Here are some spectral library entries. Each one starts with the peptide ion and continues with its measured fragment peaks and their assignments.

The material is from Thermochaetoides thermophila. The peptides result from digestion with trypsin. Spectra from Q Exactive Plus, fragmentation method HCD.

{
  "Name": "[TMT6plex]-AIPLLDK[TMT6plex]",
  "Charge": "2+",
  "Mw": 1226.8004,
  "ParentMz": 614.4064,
  "mass": [110.071,120.081,173.463,173.472,175.119,176.159,183.149,184.096,188.159,211.144,230.170,247.128,248.180,273.212,300.203,300.223,301.206,316.150,324.227,329.237,330.269,334.159,375.271,376.275,386.295,391.702,407.765,413.287,414.267,414.290,427.238,433.296,439.254,441.236,464.306,491.302,511.343,514.771,552.335,570.343,588.319,593.336,596.432,604.386,605.905,624.427,656.397,657.395,659.410,660.407,670.372,679.060,679.394,679.730,717.470,737.512,752.487,780.481,796.510,813.520,814.522,852.538,865.566,870.550,893.567,927.607,998.642,1052.661,1069.681,1070.679,1073.690],
  "h": [0.021,0.022,0.013,0.011,0.019,0.025,0.028,0.015,0.015,0.029,0.268,0.030,0.032,0.094,0.023,0.011,0.553,0.011,0.010,0.012,0.015,0.034,0.012,0.378,0.215,0.034,0.034,0.025,0.013,0.663,0.013,0.023,0.023,0.015,0.010,0.110,0.014,0.016,0.021,0.035,0.011,0.010,0.017,0.129,0.012,0.062,0.020,0.069,0.012,0.012,0.013,0.014,0.022,0.010,0.063,0.049,0.027,0.048,0.016,0.041,1.000,0.129,0.010,0.028,0.024,0.119,0.058,0.016,0.128,0.303,0.081],
  "annotation": ["","","","","","","internal IP-CO","","","internal IP","cleaved tag","","","a1","","","b1","","internal IPL","","","","","y1","a2","","y5++","","","b2","","","internal PLLD","","y6++","y2","b3","","","","","","a4","y3","","b4","","","","","","","","","y4","b5","","","y5-H2O","","y5","b6","","","","y6","","","","",""]
}
Confidence: very strong, 99%

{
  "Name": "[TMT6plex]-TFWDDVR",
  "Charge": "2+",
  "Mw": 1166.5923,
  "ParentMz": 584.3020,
  "mass": [110.071,112.086,115.086,116.070,120.080,136.075,142.097,149.540,149.546,149.552,149.560,149.566,149.573,149.579,158.092,159.091,173.149,173.468,175.118,186.153,187.107,188.159,230.170,239.149,248.180,257.160,274.186,287.190,303.223,315.258,331.216,343.253,365.237,376.275,389.213,447.312,450.290,456.336,458.281,463.307,473.328,478.285,518.348,525.358,534.344,543.369,564.983,565.314,575.298,575.370,604.295,621.378,622.818,623.680,624.014,633.010,633.344,636.370,664.365,678.435,688.417,690.319,706.434,713.916,733.337,734.456,758.424,777.470,779.391,796.419,797.412,798.407,822.433,837.388,841.462,846.421,850.389,876.408,893.414,894.418,917.458,938.433,965.487,971.570,993.483,995.456,1009.475,1010.472,1011.473,1012.482,1013.479,1016.524],
  "h": [0.053,0.015,0.010,0.014,0.058,0.090,0.020,0.015,0.029,0.046,0.054,0.030,0.016,0.011,0.036,0.017,0.022,0.034,0.171,0.012,0.010,0.010,0.168,0.012,0.062,0.050,1.000,0.016,0.021,0.013,0.071,0.035,0.029,0.080,0.084,0.066,0.022,0.030,0.011,0.011,0.012,0.085,0.030,0.034,0.035,0.067,0.013,0.011,0.016,0.013,0.015,0.058,0.021,0.024,0.022,0.013,0.014,0.025,0.046,0.015,0.017,0.020,0.050,0.025,0.049,0.019,0.040,0.020,0.201,0.015,0.014,0.018,0.052,0.046,0.020,0.030,0.015,0.017,0.040,0.843,0.081,0.037,0.012,0.010,0.028,0.026,0.025,0.071,0.073,0.107,0.136,0.026],
  "annotation": ["","imm. R-NH3","","","imm. F","","","","","","","","","","y1-NH3","imm. W","","","y1","","","","cleaved tag","","","y2-NH3","y2","","a1","","b1","","","","y3","","a2","","","","","b2","","","","","","","precursor-H2O++","","","","","","","","","a3","b3","","","y5","","","","","","","b4","","","","","y6","","","","b5-H2O","","b5","","","a6","","b6","","","","","","",""]
}
Confidence: very strong, 99%

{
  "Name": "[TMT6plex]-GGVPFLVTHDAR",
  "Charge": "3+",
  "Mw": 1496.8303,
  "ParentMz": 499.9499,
  "mass": [110.071,158.092,173.128,175.119,185.165,195.088,201.123,211.119,217.133,229.129,230.170,239.114,245.128,246.156,249.624,253.093,270.670,291.143,300.148,344.157,344.213,349.682,354.140,358.212,361.183,400.747,406.224,415.286,425.177,438.210,442.279,443.281,453.208,481.215,498.242,528.285,540.334,555.263,581.279,582.263,599.290,626.849,643.343,659.408,680.348,681.335,686.401,687.403,698.358,772.492,800.487,811.442,899.557,958.511,1055.565],
  "h": [0.054,0.013,0.010,0.069,0.024,0.011,0.013,0.011,0.033,0.015,0.011,0.047,0.031,0.440,0.118,0.034,0.155,0.013,0.117,0.013,0.080,0.040,0.043,0.018,0.109,0.014,0.017,0.157,0.013,0.011,0.047,1.000,0.016,0.026,0.176,0.012,0.035,0.020,0.016,0.027,0.483,0.015,0.013,0.151,0.019,0.019,0.029,0.644,0.349,0.054,0.187,0.140,0.021,0.038,0.012],
  "annotation": ["imm. H","y1-NH3","internal VT-CO","y1","","","internal VT","internal TH-CO","internal PF-CO","y2-NH3","cleaved tag","internal TH","internal PF","y2","y4++","internal HD","","y5-H2O++","y5++","y3-NH3","b2","y6++","internal THD","internal PFL","y3","","y7++","a3","internal THDA","","","b3","internal VTHD","y4-NH3","y4","y9++","b4","","y5-H2O","y5-NH3","y5","b10++","","a5","y6-H2O","y6-NH3","","b5","y6","a6","b6","y7","b7","y8","y9"]
}
Confidence: very strong, 99%

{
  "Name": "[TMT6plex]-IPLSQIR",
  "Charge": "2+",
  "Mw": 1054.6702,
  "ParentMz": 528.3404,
  "mass": [110.071,112.086,115.086,120.080,136.075,156.113,158.092,159.091,173.149,173.464,173.474,175.119,176.159,185.164,186.152,188.159,216.097,229.166,230.169,248.180,259.140,271.175,288.202,311.709,315.258,331.218,343.253,344.213,361.209,365.237,376.274,387.270,426.232,432.247,438.265,463.307,500.353,503.294,505.319,506.767,519.335,519.795,539.319,548.268,553.390,561.259,562.820,567.317,572.292,576.817,578.331,590.032,590.366,590.701,595.310,596.597,603.847,613.278,616.379,619.362,620.343,620.868,622.411,624.867,625.116,625.307,627.046,628.349,633.352,637.415,640.423,659.379,659.634,661.354,695.417,696.403,705.845,712.848,713.355,713.429,713.844,714.851,740.486,750.470,751.385,753.390,760.425,768.480,781.390,822.420,826.516,827.385,831.461,881.556,883.540,897.550,898.425,898.549,899.424,901.558],
  "h": [0.136,0.015,0.016,0.025,0.076,0.019,0.058,0.032,0.028,0.059,0.016,0.268,0.025,0.020,0.015,0.018,0.018,0.017,0.511,0.299,0.022,0.068,0.047,0.017,0.283,0.017,0.391,0.032,0.015,0.019,0.082,0.061,0.037,0.028,0.115,0.021,0.066,0.028,0.043,0.020,0.025,0.033,0.016,0.095,0.093,0.017,0.038,0.018,0.015,0.089,0.024,0.017,0.037,0.016,0.086,0.022,0.018,0.023,0.036,0.016,0.073,0.017,0.021,0.024,0.016,0.016,0.017,0.044,0.032,0.020,0.058,0.016,0.016,0.123,0.022,0.055,0.015,0.016,0.044,1.000,0.032,0.068,0.022,0.028,0.034,0.024,0.050,0.175,0.044,0.049,0.064,0.025,0.032,0.033,0.017,0.079,0.039,0.302,0.102,0.212],
  "annotation": ["","imm. R-NH3","","","","","y1-NH3","","","","","y1","","","","","","","cleaved tag","","","y2-NH3","y2","","a1","","b1","","","","","","internal PLSQ","","","","","y4","","","precursor-H2O++","","internal PLSQI","","b3","","","","","","","","","","","","","","y5","","","","b4-H2O","","","","","","","","b4","","","","y6-H2O","y6-NH3","","","","y6","","","a5","b5-H2O","","","","b5","","","","","","b6","","","","","",""]
}
Confidence: very strong, 99%

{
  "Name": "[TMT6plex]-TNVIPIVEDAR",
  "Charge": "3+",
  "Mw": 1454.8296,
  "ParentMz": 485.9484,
  "mass": [110.071,158.092,173.471,175.119,183.149,211.144,229.129,230.170,232.140,246.155,310.212,331.217,343.689,344.155,361.182,376.274,400.218,417.265,427.249,439.254,444.255,445.260,447.311,488.253,490.225,515.332,516.333,543.325,544.328,549.313,554.282,572.267,589.293,595.325,628.349,629.418,656.344,657.412,686.372,702.377,741.433,744.407,769.427,781.419,782.405,799.430],
  "h": [0.032,0.018,0.013,0.057,0.147,0.087,0.016,0.031,0.015,0.322,0.028,0.029,0.016,0.012,0.046,0.032,0.039,0.028,0.013,0.016,0.022,0.552,0.013,0.014,0.053,0.016,0.395,0.044,1.000,0.045,0.025,0.011,0.246,0.013,0.014,0.030,0.031,0.171,0.016,0.111,0.012,0.010,0.018,0.015,0.037,0.910],
  "annotation": ["","y1-NH3","","y1","internal IP-CO","internal IP","y2-NH3","cleaved tag","","y2","internal VIP","b1","","y3-NH3","y3","","y7++","a2","b2-H2O","internal PIVE","","b2","","","y4","","a3","","b3","","internal PIVED","y5-NH3","y5","","","a4","","b4","","y6","","","","y7-H2O","y7-NH3","y7"]
}
Confidence: very strong, 99%

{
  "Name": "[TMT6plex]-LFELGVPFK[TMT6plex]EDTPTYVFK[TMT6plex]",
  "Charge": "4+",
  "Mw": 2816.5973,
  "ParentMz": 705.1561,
  "mass": [120.080,136.075,171.112,173.465,173.474,181.097,199.107,217.133,219.148,230.170,235.144,262.175,263.138,301.697,315.258,330.269,343.253,344.160,362.170,366.216,366.727,376.275,395.238,423.731,433.243,452.261,461.238,465.248,474.254,490.321,492.291,513.775,522.340,522.782,523.343,533.328,555.295,564.300,573.306,591.370,602.332,602.386,619.364,622.411,631.832,638.359,640.840,644.028,654.835,731.422,732.448,745.462,749.402,785.475,788.468,789.469,809.983,843.481,846.454,860.543,866.996,867.496,886.522,888.538,895.507,896.009,896.510,903.504,904.021,908.510,909.014,917.013,917.516,918.019,929.492,944.028,947.502,956.534,965.034,965.539,983.574,995.058,1003.073,1007.565,1008.065,1016.571,1017.069,1075.599,1084.609,1089.601,1098.601,1117.608,1127.594,1145.603,1148.136,1199.650,1280.673,1308.664,1407.748,1408.733],
  "h": [0.072,0.264,0.049,0.094,0.014,0.050,0.064,0.028,0.017,0.117,0.051,0.035,0.015,0.024,0.033,0.016,0.071,0.046,0.040,0.037,0.023,0.350,0.027,0.060,0.017,0.021,0.017,0.048,0.044,0.065,0.038,0.016,0.046,0.016,1.000,0.014,0.015,0.053,0.025,0.031,0.016,0.044,0.287,0.390,0.023,0.015,0.028,0.019,0.022,0.037,0.148,0.064,0.022,0.217,0.050,0.964,0.036,0.044,0.156,0.128,0.032,0.343,0.096,0.470,0.014,0.079,0.095,0.033,0.070,0.018,0.053,0.034,0.061,0.302,0.044,0.024,0.153,0.056,0.034,0.436,0.129,0.045,0.030,0.020,0.234,0.018,0.168,0.015,0.081,0.032,0.068,0.017,0.063,0.039,0.018,0.018,0.014,0.018,0.019,0.014],
  "annotation": ["imm. F","imm. Y","internal LG","","","internal TP-H2O","internal TP","","","cleaved tag","internal YV-CO","y2++","internal YV","","a1","","b1","internal PTY-H2O","internal PTY","","","y1","","","","","internal PTYV","","","b2","y6++","","","","y2","","","","","a3","internal K[TMT6plex]ED","internal PFK[TMT6plex]","b3","y3","","","","y12+++","","internal PFK[TMT6plex]E","b4","b9++","internal FK[TMT6plex]ED","y4","","b5","b10++","y10++","internal PFK[TMT6plex]ED","a6","","b11++","y5","b6","","","","","","","b12-H2O++","y11++","y11++ iso1","b12++","","","internal PFK[TMT6plex]EDT","y12-H2O++","","y12++","y6","","","","b14-H2O++","","b14++","","","b15-H2O++","b15++","","","","b16++","y8","","","",""]
}
Confidence: very strong, 99%